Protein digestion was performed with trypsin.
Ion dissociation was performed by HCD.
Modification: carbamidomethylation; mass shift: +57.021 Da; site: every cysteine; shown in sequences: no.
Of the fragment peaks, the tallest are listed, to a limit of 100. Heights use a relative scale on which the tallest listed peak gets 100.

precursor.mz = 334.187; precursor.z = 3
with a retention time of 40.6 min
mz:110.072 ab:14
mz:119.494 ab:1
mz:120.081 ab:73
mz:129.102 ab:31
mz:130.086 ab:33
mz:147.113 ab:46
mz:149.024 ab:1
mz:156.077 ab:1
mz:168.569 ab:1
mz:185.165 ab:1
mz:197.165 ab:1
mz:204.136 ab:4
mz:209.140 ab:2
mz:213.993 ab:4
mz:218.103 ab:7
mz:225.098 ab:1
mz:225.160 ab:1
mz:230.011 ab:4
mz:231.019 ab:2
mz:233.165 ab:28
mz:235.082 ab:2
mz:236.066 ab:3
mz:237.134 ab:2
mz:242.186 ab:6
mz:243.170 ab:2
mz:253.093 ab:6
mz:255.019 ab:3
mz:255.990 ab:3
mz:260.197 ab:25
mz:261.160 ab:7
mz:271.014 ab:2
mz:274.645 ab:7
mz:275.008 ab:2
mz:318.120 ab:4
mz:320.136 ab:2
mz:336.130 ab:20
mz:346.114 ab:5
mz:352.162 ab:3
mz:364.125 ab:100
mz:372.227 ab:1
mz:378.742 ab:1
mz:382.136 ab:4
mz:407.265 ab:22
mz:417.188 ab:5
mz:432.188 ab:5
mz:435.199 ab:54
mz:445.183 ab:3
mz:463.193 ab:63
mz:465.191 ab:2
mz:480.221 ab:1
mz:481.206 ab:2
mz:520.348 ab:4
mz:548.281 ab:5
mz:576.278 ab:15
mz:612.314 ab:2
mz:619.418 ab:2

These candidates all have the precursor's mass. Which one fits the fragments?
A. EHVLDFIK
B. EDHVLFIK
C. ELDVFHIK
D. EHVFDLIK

B, sequence EDHVLFIK. Matches among the b and y ions: 4 for A, 9 for B, 2 for C and 2 for D.

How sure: 99%
Peak labels:
147.113: y1
260.197: y2
407.265: y3
204.136: y3^2+
520.348: y4
619.418: y5
378.742: y6^2+
382.136: b3
481.206: b4
129.102: y1-18
130.086: y1-17
242.186: y2-18
243.170: y2-17
364.125: b3-18
463.193: b4-18
576.278: b5-18
209.140: internal HV-28
225.098: internal DH-28
233.165: internal LF-28
237.134: internal HV
253.093: internal DH
261.160: internal LF
352.162: internal DHV
110.072: Imm-H
120.081: Imm-F